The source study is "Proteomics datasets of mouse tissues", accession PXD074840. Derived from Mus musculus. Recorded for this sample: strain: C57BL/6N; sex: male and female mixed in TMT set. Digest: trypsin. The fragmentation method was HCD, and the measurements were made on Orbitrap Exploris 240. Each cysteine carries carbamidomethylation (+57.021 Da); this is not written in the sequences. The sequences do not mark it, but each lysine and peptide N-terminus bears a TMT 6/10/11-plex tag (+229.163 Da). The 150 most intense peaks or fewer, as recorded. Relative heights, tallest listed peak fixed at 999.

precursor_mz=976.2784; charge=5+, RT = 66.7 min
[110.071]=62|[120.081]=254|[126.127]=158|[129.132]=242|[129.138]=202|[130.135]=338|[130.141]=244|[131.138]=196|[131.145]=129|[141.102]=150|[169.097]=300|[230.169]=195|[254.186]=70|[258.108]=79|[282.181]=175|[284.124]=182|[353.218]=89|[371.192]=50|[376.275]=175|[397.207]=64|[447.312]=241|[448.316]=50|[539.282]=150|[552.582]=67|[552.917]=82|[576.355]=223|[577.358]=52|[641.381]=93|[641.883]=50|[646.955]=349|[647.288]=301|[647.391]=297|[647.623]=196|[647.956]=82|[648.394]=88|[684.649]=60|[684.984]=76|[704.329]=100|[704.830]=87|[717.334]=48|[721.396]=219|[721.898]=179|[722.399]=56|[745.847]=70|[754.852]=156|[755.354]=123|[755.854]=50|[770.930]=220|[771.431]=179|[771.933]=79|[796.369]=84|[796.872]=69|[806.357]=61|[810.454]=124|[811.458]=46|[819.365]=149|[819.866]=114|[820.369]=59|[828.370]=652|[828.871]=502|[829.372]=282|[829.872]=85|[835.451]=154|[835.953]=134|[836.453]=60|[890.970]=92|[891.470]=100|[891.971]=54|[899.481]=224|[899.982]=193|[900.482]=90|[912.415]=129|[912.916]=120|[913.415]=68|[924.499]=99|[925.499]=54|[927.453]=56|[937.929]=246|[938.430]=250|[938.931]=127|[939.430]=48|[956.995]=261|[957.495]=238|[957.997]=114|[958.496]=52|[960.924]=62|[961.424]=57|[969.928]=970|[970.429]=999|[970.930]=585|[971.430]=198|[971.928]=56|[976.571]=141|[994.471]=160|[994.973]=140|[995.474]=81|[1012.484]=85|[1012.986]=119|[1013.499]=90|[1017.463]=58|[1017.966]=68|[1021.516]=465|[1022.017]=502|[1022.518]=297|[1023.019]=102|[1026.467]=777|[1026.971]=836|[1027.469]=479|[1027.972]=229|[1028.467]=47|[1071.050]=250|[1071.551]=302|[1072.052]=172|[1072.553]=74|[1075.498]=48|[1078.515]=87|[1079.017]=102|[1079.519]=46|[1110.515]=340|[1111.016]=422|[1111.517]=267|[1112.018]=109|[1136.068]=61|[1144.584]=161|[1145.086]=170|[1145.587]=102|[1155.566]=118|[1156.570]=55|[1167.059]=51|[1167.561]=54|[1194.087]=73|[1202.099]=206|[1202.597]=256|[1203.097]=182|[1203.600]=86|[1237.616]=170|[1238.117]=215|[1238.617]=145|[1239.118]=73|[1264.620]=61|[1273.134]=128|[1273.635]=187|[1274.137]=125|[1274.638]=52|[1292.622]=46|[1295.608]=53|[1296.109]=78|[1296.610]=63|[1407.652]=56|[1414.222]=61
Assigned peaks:
m/z 376.275: y1 +K
m/z 447.312: y2 +A
m/z 576.355: y3 +E
m/z 647.391: y4 +A
m/z 810.454: y5 +Y
m/z 924.499: y6 +N
m/z 641.381: y7++ +K
m/z 721.396: y8++ +C
m/z 770.930: y9++ +V
m/z 835.451: y10++ +E
m/z 899.481: y11++ +Q
m/z 956.995: y12++ +D
m/z 1021.516: y13++ +E
m/z 1071.050: y14++ +V
m/z 1144.584: y15++ +F
m/z 1202.099: y16++ +D
m/z 1237.616: y17++ +A
m/z 1273.134: y18++ +A
m/z 927.453: b6
m/z 1155.566: b8 +VE
m/z 1292.622: b9 +H
m/z 1407.652: b10 +D
m/z 704.329: b10++
m/z 754.852: b11++ +T
m/z 828.370: b12++ +M[+15.9949]
m/z 552.582: b12+++
m/z 912.415: b14++ +PA
m/z 969.928: b15++ +D
m/z 646.955: b15+++
m/z 1026.467: b16++ +L
m/z 684.649: b16+++
m/z 1110.515: b18++ +PA
m/z 1167.059: b19++ +I
m/z 1295.608: b22++ +AAD
m/z 890.970: y11-NH3++
m/z 1136.068: y15-NH3++
m/z 745.847: b11-H2O++
m/z 819.365: b12-H2O++
m/z 960.924: b15-H2O++
m/z 1017.463: b16-H2O++
m/z 1264.620: a9
m/z 141.102: int(PA-CO)
m/z 169.097: int(PA)
m/z 258.108: int(QE)
m/z 282.181: int(LPA)
m/z 284.124: int(PAD)
m/z 353.218: int(PAIA)
m/z 371.192: int(IAAD)
m/z 397.207: int(PADL)
m/z 539.282: int(PAIAAD)
m/z 110.071: Imm-H
m/z 120.081: Imm-F
m/z 230.169: cleaved tag
m/z 126.127: reporter ion
m/z 129.132: reporter ion
m/z 129.138: reporter ion
m/z 130.135: reporter ion
m/z 130.141: reporter ion
m/z 131.138: reporter ion
m/z 131.145: reporter ion
m/z 448.316: y2 13C
m/z 552.917: b12+++ 13C
m/z 577.358: y3 13C
m/z 641.883: y7++ 13C
m/z 647.288: b15+++ 13C
m/z 647.623: b15+++ 13C2
m/z 647.956: b15+++ 13C3
m/z 648.394: y4 13C
m/z 684.984: b16+++ 13C
m/z 704.830: b10++ 13C
m/z 721.898: y8++ 13C
m/z 722.399: y8++ 13C2
m/z 755.354: b11++ 13C
m/z 755.854: b11++ 13C2
m/z 771.431: y9++ 13C
m/z 771.933: y9++ 13C2
m/z 811.458: y5 13C
m/z 819.866: b12-H2O++ 13C
m/z 820.369: b12-H2O++ 13C2
m/z 828.871: b12++ 13C
m/z 829.372: b12++ 13C2
m/z 829.872: b12++ 13C3
m/z 835.953: y10++ 13C
m/z 836.453: y10++ 13C2
m/z 891.470: y11-NH3++ 13C
m/z 891.971: y11-NH3++ 13C2
m/z 899.982: y11++ 13C
m/z 900.482: y11++ 13C2
m/z 912.916: b14++ 13C
m/z 913.415: b14++ 13C2
m/z 925.499: y6 13C
m/z 957.495: y12++ 13C
m/z 957.997: y12++ 13C2
m/z 958.496: y12++ 13C3
m/z 961.424: b15-H2O++ 13C
m/z 970.429: b15++ 13C
m/z 970.930: b15++ 13C2
m/z 971.430: b15++ 13C3
m/z 1017.966: b16-H2O++ 13C
m/z 1022.017: y13++ 13C
m/z 1022.518: y13++ 13C2
m/z 1023.019: y13++ 13C3
m/z 1026.971: b16++ 13C
m/z 1027.469: b16++ 13C2
m/z 1027.972: b16++ 13C3
m/z 1071.551: y14++ 13C
m/z 1072.052: y14++ 13C2
m/z 1072.553: y14++ 13C3
m/z 1111.016: b18++ 13C
m/z 1111.517: b18++ 13C2
m/z 1112.018: b18++ 13C3
m/z 1145.086: y15++ 13C
m/z 1145.587: y15++ 13C2
m/z 1156.570: b8 13C
m/z 1167.561: b19++ 13C
m/z 1202.597: y16++ 13C
m/z 1203.097: y16++ 13C2
m/z 1203.600: y16++ 13C3
m/z 1238.117: y17++ 13C
m/z 1238.617: y17++ 13C2
m/z 1239.118: y17++ 13C3
m/z 1273.635: y18++ 13C
m/z 1274.137: y18++ 13C2
m/z 1274.638: y18++ 13C3
m/z 1296.109: b22++ 13C
m/z 1296.610: b22++ 13C2
Ranking:
1) AHCLSEVEHDTM[+15.9949]PADLPAIAADFVEDQEVCKNYAEAK (secure)
PTMs: oxidation on M12; Elemental formula: C202[13C]12H333N50[15N]3O70S3; Share of listed intensity explained: 91%; Bonds covered: 28 of 36; Source protein: Albumin (Alb, P07724); Residues: 311-347; Stretches of unproven order: A1-E6, V7-E8, P13-A14, P17-A18